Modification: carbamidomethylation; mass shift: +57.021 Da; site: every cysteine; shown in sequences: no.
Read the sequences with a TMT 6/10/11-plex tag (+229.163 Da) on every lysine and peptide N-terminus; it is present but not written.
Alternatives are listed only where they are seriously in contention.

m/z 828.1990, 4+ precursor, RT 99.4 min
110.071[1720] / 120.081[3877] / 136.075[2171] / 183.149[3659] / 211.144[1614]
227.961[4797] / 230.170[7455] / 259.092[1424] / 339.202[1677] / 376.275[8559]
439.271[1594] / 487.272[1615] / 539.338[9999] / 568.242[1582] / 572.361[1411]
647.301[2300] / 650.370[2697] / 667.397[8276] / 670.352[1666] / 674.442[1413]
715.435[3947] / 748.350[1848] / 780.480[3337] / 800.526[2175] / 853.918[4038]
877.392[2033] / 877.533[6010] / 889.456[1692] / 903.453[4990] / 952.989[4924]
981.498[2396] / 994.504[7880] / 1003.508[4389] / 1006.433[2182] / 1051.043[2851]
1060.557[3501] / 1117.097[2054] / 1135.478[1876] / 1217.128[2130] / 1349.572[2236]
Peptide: AGECTEEEVDKVVTIISNPLQYK (very strong)
Bond coverage: 16 of 22; Neutral mass: 3308.767 Da
Labelled peaks:
110.071[1720] ? / 120.081[3877] ? / 136.075[2171] imm Y / 183.149[3659] int PL-CO / 211.144[1614] int PL
227.961[4797] ? / 230.170[7455] whole tag / 259.092[1424] int EE / 339.202[1677] int PLQ / 376.275[8559] y1
439.271[1594] y5^2+ / 487.272[1615] b3 / 539.338[9999] y2 / 568.242[1582] ? / 572.361[1411] int VDK
647.301[2300] b4 / 650.370[2697] y3-NH3 / 667.397[8276] y3 / 670.352[1666] ? / 674.442[1413] ?
715.435[3947] ? / 748.350[1848] b5 / 780.480[3337] y4 / 800.526[2175] ? / 853.918[4038] b11^2+
877.392[2033] b6 / 877.533[6010] y5 / 889.456[1692] ? / 903.453[4990] b12^2+ / 952.989[4924] b13^2+
981.498[2396] ? / 994.504[7880] b14-H2O^2+ / 1003.508[4389] b14^2+ / 1006.433[2182] b7 / 1051.043[2851] b15-H2O^2+
1060.557[3501] ? / 1117.097[2054] ? / 1135.478[1876] b8 / 1217.128[2130] b18^2+ / 1349.572[2236] b10

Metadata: Origin (species): Drosophila melanogaster. Conditions of this sample: material: embryos; time: 18-24 h after egg laying; extract: anti-HA immunoprecipitation; mixed conditions: BRWD3-HA IP and Oregon-R control IP, 3 replicates each. The digesting enzyme was trypsin. Acquisition: HCD on Orbitrap Fusion.